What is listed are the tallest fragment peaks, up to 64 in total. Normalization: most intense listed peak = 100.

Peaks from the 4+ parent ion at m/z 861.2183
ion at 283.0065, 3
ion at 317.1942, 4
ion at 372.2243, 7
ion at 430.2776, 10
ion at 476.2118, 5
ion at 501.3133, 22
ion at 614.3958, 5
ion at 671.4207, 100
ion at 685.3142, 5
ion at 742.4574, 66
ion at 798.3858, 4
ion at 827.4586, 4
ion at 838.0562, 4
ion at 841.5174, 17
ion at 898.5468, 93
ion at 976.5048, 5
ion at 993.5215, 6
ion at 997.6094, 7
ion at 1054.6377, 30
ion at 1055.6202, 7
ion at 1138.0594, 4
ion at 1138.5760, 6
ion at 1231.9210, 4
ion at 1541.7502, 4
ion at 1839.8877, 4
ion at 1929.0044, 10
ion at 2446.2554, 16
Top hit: AAQDVEAIKAEADRAYLIGMTGIGVGVAGIAIAAR, 90%
Elemental formula: C150H253N43O47S
Theoretical neutral mass: 3440.8450 Da
Mass error: -0.3 ppm
Bonds covered: 15 of 34
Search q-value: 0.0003
From protein: Uncharacterized protein (NVIE_014340, A0A060HK50)
Residues: 190-224
Stretches of unproven order: A1-A7, K9-I18, M20-G22, A33-R35
Labelled peaks: y3 317.1942, y4 430.2776, y5 501.3133, y6 614.3958, y7 671.4207, b7 685.3142, y8 742.4574, b8 798.3858, y9 841.5174, y10 898.5468, b19²⁺ 993.5215, y11 997.6094, y12 1054.6377, b22²⁺ 1138.0594, b18 1929.0044

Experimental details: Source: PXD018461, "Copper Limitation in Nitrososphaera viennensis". The sample derives from Nitrososphaera viennensis EN76. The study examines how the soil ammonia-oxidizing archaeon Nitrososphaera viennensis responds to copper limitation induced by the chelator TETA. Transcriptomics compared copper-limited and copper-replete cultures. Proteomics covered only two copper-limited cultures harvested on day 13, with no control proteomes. Sample details: strain: EN76; material: cells; treatment: copper limitation (TETA chelator); time: 13 days; extract: TRIzol protein extract. The peptides come from proteins digested with trypsin. Instrument used: Q Exactive Plus. Fragments with a clear isotope pattern were recalculated as singly charged ions.